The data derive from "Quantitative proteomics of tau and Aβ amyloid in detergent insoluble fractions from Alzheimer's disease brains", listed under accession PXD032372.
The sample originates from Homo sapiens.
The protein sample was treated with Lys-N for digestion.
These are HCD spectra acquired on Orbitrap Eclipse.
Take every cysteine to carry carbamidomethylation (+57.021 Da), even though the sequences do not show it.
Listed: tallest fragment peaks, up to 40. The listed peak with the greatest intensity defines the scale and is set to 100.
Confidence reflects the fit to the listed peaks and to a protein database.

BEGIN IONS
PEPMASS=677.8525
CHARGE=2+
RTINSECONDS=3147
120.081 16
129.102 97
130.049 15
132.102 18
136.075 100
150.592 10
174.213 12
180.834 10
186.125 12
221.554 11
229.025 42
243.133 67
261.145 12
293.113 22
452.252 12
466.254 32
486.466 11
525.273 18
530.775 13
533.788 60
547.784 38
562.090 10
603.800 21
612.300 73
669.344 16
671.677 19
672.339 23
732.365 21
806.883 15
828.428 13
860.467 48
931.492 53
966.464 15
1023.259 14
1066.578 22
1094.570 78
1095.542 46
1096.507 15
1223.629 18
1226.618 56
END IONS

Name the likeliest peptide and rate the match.
KPSRLYDAYEL
Assignment confidence: confident
Alternative assignments: none close

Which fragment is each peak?
| m/z | ion |
|---|---|
| 132.102 | y1 |
| 136.075 | imm(Y) |
| 243.133 | y2-H2O |
| 261.145 | y2 |
| 293.113 | internal YE |
| 466.254 | b8++ |
| 547.784 | b9++ |
| 603.800 | b10-NH3++ |
| 612.300 | b10++ |
| 669.344 | parent-NH3++ |
| 732.365 | internal PSRLYD |
| 860.467 | b7 |
| 931.492 | b8 |
| 1094.570 | b9 |
| 1223.629 | b10 |
| 1226.618 | y10 |

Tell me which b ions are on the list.
b7, b8, b9 and b10.

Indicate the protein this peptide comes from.
Annexin A5 (ANXA5, P08758), residues 86 to 96.